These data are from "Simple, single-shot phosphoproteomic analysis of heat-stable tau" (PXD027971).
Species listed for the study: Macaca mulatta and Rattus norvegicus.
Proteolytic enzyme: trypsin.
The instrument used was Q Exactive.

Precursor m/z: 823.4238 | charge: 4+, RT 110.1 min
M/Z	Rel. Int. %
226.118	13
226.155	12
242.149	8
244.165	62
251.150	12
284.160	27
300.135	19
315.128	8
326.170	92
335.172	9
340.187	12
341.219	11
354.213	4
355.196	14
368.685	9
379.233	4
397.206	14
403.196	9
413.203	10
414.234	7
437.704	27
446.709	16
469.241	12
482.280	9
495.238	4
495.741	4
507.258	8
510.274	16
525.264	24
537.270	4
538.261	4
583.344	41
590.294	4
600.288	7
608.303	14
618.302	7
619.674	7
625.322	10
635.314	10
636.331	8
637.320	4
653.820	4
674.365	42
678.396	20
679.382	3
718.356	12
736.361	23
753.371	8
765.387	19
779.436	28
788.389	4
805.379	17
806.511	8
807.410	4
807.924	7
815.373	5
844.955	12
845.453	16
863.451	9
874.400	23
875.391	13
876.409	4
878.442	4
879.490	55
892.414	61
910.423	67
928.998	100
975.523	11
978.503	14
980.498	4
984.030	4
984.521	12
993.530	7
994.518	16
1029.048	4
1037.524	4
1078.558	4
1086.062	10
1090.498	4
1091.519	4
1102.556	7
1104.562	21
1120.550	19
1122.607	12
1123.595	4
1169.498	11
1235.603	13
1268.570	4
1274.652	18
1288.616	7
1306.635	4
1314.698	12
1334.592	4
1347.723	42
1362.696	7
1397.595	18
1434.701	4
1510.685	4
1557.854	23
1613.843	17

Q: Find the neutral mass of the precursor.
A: The expression (m/z − 1.00728) × 4 evaluates to 3289.666 Da.

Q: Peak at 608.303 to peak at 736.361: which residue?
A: The difference is 128.058, which corresponds to glutamine (Q), residue mass 128.059.

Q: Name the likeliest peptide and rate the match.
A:
* TPGPPSAQSSPIDAQPAMPLPQKDPAQPLEPK, probability 99%

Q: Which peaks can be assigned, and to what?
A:
* 226.118 = int QP
* 226.155 = y2-18
* 244.165 = y2
* 300.135 = int PAM
* 315.128 = int DAQ
* 326.170 = int PID
* 335.172 = b4-18
* 340.187 = int PLE
* 354.213 = int PQK
* 355.196 = y3-18
* 397.206 = int PIDA
* 413.203 = int SPID
* 469.241 = int PQKD
* 507.258 = int PGPPSA
* 510.274 = int PAMPL
* 525.264 = int PIDAQ
* 537.270 = b6
* 583.344 = y5
* 590.294 = b7-18
* 608.303 = b7
* 619.674 = y17^3
* 636.331 = int PAQPLE
* 674.365 = y12^2
* 718.356 = b8-18
* 736.361 = b8
* 779.436 = y14^2
* 805.379 = b9-18
* 844.955 = y15^2
* 845.453 = y15^2+i
* 879.490 = y8
* 892.414 = b10-18
* 910.423 = b10
* 928.998 = y17^2
* 984.030 = y18-18^2
* 984.521 = y18-17^2
* 994.518 = y9
* 1086.062 = y20^2
* 1102.556 = b12-18
* 1120.550 = b12
* 1122.607 = y10
* 1288.616 = b14-18
* 1306.635 = b14
* 1347.723 = y12
* 1557.854 = y14